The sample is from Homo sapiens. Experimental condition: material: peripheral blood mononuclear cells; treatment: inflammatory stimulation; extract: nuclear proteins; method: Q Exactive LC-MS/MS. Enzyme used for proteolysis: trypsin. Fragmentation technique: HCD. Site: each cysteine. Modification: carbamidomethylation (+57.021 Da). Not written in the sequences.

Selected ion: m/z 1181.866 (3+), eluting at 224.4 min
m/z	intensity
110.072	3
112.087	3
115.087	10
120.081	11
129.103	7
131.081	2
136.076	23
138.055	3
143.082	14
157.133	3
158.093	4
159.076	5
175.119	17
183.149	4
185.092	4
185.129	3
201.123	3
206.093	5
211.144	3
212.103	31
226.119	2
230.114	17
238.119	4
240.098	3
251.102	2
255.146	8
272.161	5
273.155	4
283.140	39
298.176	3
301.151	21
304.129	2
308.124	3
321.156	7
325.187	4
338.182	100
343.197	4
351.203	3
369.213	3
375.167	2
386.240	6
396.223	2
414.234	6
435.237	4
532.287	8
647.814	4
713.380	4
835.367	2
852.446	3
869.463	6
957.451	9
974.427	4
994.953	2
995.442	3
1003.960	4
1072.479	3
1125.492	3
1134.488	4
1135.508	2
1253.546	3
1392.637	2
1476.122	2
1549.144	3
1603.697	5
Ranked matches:
1. AASAIYSGYIFDYDYYRDDFYDRLFDYR, probability 90%
Mods: none
Calculated mass: 3542.5732 Da
Explained intensity: 79%
Bond coverage: 9 of 27
Order not shown by the fragments: Y6-D14, Y15-D19, F20-D22, R23-D26
Annotated peaks: 112.087 [imm. R-NH3]; 115.087 [a2]; 120.081 [imm. F]; 131.081 [internal AS-CO]; 136.076 [imm. Y]; 143.082 [b2]; 157.133 [internal AI-CO]; 158.093 [y1-NH3]; 159.076 [internal AS]; 175.119 [y1]; 185.129 [internal AI]; 212.103 [b3-H2O]; 230.114 [b3]; 251.102 [internal YS]; 272.161 [internal SAI]; 273.155 [a4]; 283.140 [b4-H2O]; 301.151 [b4]; 308.124 [internal YSG]; 321.156 [y2-NH3]; 338.182 [y2]; 343.197 [internal ASAI]; 386.240 [a5]; 396.223 [b5-H2O]; 414.234 [b5]; 435.237 [y6++]; 532.287 [internal DRLF]; 647.814 [y9++]; 869.463 [y6]; 994.953 [y14-H2O++]; 995.442 [y14-NH3++]; 1003.960 [y14++]; 1125.492 [b19++]; 1134.488 [y16-NH3++]; 1603.697 [b26++]